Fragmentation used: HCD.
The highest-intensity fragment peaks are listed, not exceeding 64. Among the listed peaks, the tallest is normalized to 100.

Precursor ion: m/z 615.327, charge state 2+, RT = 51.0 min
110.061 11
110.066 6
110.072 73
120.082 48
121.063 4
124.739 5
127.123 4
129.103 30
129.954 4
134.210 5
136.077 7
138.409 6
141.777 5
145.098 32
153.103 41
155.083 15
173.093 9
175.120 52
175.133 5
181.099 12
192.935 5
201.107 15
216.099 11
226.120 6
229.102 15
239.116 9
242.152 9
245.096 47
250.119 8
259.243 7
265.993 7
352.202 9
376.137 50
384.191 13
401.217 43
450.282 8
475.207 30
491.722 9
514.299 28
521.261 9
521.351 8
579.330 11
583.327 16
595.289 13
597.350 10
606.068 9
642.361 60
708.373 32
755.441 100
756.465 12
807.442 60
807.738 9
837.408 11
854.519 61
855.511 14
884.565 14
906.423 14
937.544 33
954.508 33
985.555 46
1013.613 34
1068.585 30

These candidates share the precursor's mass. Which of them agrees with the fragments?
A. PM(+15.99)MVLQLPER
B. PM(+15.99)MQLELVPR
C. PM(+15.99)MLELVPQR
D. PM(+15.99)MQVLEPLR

Answer: A (PM(+15.99)MVLQLPER). b and y ions that find a matching peak: 10 for A, 5 for B, 5 for C and 6 for D.

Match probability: 98%
Marked peaks: 755.44 = y6 | 854.52 = y7 | 642.36 = y5 | 175.12 = y1 | 376.14 = b3 | 245.10 = b2 | 985.56 = y8 | 401.22 = y3 | 1068.59 = y9-CH4SO | 475.21 = b4 | 514.30 = y4 | 583.33 = precursor-CH4SO^2+ | 384.19 = y3-NH3 | 181.10 = b2-CH4SO